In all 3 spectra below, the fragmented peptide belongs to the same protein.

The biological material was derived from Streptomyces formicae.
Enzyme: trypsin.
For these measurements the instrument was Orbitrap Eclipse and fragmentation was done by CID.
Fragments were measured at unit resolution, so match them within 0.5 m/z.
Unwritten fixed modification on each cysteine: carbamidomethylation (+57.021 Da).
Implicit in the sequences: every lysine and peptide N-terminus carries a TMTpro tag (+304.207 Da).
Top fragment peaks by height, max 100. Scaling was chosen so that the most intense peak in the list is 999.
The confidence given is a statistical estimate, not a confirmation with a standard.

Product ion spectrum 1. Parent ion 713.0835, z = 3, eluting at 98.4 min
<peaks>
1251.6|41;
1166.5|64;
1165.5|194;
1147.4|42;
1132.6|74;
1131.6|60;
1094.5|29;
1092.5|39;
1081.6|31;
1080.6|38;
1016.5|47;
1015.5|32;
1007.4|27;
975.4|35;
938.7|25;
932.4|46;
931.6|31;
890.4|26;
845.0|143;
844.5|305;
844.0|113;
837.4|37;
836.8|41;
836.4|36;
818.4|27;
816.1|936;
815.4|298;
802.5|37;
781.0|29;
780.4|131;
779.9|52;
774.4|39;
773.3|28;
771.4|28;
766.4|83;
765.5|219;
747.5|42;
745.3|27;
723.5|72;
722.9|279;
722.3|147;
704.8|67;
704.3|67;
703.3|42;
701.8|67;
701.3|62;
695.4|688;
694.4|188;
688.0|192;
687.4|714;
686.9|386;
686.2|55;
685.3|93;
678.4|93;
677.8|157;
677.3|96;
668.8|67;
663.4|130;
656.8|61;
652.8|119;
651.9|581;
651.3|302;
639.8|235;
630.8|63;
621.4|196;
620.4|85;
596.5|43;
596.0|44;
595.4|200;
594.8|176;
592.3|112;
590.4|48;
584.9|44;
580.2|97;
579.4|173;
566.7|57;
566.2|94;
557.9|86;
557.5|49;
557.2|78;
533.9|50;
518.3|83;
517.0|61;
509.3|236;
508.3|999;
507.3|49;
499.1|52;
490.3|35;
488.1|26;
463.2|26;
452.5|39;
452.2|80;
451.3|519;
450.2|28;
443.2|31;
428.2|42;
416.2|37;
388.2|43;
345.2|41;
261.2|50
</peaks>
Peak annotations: 451.3 = y1 +K | 508.3 = y2 +G | 579.4 = y3 +A | 694.4 = y4 +D | 765.5 = y5 +A | 836.4 = y6 +A | 802.5 = b5 | 1131.6 = b8 +ETV | 566.2 = b8++ | 651.3 = b10++ +GL | 687.4 = b11++ +A | 722.9 = b12++ +A | 780.4 = b13++ +D | 815.4 = b14++ +A | 844.5 = b15++ +G | 490.3 = y2-H2O | 818.4 = y6-H2O | 677.8 = b11-H2O++ | 594.8 = b9++ or y10-H2O++ | 452.2 = y1 13C | 509.3 = y2 13C | 766.4 = y5 13C
Suggested sequence: AAELLETVGLAADAGK
Reliability: very strong

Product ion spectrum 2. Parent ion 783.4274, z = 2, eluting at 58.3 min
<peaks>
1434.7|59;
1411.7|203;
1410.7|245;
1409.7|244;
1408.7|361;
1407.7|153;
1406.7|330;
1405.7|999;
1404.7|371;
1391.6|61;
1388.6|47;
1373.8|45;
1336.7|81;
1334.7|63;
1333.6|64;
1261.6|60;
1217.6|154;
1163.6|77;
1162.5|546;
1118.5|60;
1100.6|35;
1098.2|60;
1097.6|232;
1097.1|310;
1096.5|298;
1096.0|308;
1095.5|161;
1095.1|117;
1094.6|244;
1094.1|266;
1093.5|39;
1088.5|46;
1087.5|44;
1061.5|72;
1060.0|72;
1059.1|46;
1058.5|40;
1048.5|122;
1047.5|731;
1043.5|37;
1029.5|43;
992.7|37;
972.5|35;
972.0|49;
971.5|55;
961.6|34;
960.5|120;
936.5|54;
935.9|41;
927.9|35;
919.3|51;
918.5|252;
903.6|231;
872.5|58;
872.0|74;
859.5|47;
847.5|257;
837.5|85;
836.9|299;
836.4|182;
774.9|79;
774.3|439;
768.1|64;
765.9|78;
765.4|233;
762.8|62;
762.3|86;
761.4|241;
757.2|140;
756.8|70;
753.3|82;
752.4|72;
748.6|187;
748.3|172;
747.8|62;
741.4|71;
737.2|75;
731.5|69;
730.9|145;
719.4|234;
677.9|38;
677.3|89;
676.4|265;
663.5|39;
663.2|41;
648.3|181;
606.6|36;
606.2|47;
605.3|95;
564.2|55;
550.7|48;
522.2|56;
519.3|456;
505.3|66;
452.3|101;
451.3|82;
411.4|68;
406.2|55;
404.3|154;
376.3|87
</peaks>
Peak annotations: 505.3 = y5 | 918.5 = y10 | 1047.5 = y11 +E | 1162.5 = y12 +D | 404.3 = b1 +V | 519.3 = b2 +D | 648.3 = b3 +E | 960.5 = b7 | 1061.5 = b8 +T | 1118.5 = b9 +G | 1217.6 = b10 +V | 1391.6 = b12 +SS | 1029.5 = y11-H2O | 1043.5 = b8-H2O | 1100.6 = b9-H2O | 1373.8 = b12-H2O | 376.3 = a1 | 719.4 = b4 or y7 | 847.5 = y9 or b6 | 774.3 = parent-H2O++ | 919.3 = y10 13C | 961.6 = b7 13C | 1048.5 = y11 13C | 1163.6 = y12 13C
Suggested sequence: VDEAGALTGVSSR
Reliability: very strong

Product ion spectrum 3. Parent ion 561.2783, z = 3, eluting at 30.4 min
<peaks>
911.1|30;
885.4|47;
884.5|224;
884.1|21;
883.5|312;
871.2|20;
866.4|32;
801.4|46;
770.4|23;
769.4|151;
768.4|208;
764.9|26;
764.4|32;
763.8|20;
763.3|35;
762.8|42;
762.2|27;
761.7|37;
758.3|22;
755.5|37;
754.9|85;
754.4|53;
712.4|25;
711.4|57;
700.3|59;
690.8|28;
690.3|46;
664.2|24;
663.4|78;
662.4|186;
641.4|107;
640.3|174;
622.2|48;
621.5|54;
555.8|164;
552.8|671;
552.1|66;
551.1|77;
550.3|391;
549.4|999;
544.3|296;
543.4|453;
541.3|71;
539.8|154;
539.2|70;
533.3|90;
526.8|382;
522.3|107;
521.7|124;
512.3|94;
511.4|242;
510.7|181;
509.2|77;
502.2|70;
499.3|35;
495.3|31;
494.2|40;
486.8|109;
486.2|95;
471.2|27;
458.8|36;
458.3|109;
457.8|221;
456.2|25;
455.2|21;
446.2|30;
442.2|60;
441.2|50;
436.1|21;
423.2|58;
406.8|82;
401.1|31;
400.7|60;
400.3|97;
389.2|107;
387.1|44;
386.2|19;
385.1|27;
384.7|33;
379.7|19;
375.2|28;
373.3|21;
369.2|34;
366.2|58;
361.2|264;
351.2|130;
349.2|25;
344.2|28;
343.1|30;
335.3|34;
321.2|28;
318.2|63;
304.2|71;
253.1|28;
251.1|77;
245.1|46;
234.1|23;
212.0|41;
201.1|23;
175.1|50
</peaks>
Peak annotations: 175.1 = y1 +R | 304.2 = y2 +E | 441.2 = y3 +H | 512.3 = y4 +A | 640.3 = y6 +GA | 711.4 = y7 +A | 768.4 = y8 +G | 384.7 = y8++ | 883.5 = y9 +D | 442.2 = y9++ | 510.7 = y10++ +H | 549.4 = b2 +ED | 662.4 = b3 +I | 400.3 = b4++ +H | 457.8 = b5++ +D | 486.2 = b6++ +G | 521.7 = b7++ +A | 663.4 = b3 13C | 712.4 = y7 13C
Suggested sequence: EDIHDGAGAAHER
Reliability: very strong

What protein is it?
ABC-type quaternary amine transporter (KY5_3267, A0A291Q9Y2).

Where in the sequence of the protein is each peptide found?
AAELLETVGLAADAGK (115-130), VDEAGALTGVSSR (317-329), EDIHDGAGAAHER (330-342).

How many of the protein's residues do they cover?
The peptides include 42 of the 421 residues of the protein (10%).